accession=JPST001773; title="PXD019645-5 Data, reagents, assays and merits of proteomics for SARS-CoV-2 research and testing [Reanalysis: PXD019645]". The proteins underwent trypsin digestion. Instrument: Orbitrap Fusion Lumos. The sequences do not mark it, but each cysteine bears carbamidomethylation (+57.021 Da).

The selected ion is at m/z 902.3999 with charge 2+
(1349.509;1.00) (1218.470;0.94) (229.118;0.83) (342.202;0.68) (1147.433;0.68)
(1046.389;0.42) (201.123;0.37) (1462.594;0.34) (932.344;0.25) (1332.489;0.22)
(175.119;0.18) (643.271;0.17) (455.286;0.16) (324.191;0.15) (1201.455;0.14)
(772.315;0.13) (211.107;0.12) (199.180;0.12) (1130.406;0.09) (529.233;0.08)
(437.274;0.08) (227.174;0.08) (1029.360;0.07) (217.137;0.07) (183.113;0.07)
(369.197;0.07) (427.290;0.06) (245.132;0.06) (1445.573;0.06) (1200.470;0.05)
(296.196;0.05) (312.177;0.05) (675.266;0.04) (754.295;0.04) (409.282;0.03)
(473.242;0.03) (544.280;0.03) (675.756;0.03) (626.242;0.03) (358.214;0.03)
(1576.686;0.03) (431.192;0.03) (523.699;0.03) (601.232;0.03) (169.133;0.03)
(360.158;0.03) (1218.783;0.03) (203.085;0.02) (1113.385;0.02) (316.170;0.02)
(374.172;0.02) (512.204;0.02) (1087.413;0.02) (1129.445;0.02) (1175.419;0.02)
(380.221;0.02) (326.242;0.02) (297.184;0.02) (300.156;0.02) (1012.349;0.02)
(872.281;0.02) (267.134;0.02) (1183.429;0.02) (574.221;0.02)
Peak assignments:
- y1 +R, 175.119
- y2 +H, 312.177
- y3 +G, 369.197
- y4 +C, 529.233
- y5 +N, 643.271
- y6 +E, 772.315
- y7 +C, 932.344
- y8 +N, 1046.389
- y8++, 523.699
- y9 +T, 1147.433
- y9++, 574.221
- y10 +A, 1218.470
- y11 +M, 1349.509
- y11++, 675.266
- y12 +I, 1462.594
- b2 +EV, 229.118
- b3 +I, 342.202
- b4 +I, 455.286
- y4-NH3, 512.204
- y5-NH3, 626.242
- y8-NH3, 1029.360
- y9-NH3, 1130.406
- y10-H2O, 1200.470
- y10-NH3, 1201.455
- y11-NH3, 1332.489
- y12-NH3, 1445.573
- b2-H2O, 211.107
- b3-H2O, 324.191
- b4-H2O, 437.274
- a2, 201.123
- a4, 427.290
- internal-II-CO, 199.180
- internal-MA, 203.085
- internal-IM-CO, 217.137
- internal-II, 227.174
- internal-IM, 245.132
- internal-IMA, 316.170
- internal-VII, 326.242
- internal-IIM, 358.214
Proposed peptides:
1. EVIIMATNCENCGHR 0.99
Modifications: only the fixed ones; Calculated mass: 1802.7862 Da; Intensity explained: 92%; Cleavages seen: 13 of 14; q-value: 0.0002; Measured neutral mass: 1802.785 Da